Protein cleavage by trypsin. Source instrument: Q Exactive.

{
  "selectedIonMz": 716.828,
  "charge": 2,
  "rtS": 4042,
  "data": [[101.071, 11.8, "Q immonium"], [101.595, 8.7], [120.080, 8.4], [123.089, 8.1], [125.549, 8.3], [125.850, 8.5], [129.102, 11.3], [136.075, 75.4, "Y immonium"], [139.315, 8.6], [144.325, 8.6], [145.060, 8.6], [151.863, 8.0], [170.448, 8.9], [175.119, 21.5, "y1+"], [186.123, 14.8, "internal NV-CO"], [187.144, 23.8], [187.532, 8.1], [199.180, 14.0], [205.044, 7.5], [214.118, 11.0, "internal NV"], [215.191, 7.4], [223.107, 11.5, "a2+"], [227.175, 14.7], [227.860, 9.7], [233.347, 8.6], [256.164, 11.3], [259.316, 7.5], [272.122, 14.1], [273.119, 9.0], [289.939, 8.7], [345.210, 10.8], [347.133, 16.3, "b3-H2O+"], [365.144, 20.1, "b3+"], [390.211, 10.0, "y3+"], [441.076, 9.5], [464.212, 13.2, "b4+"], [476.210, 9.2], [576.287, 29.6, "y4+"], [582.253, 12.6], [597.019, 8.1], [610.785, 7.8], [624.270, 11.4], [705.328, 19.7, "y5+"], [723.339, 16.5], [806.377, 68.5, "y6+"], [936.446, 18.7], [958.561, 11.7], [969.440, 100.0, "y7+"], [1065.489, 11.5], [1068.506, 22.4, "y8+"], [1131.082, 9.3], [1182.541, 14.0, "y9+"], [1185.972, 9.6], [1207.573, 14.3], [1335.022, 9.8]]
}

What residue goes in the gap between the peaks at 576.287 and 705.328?
Between the peaks lies a gap of 129.041, matching glutamate (E), for which the residue mass is 129.043.

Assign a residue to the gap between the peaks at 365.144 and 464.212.
The observed gap, 99.068, agrees with the residue mass of valine (V), 99.068.

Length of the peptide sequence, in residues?
It contains 11 residues.

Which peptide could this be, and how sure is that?
YSNVYTEWSQR (99%)
Likely interfering peptide: LLAAEAAAVGYNDR [z=2] - b2+ 227.175, y5+ 624.270, y6+ 723.339, y9+ 936.446, y10+ 1065.489, y12+ 1207.573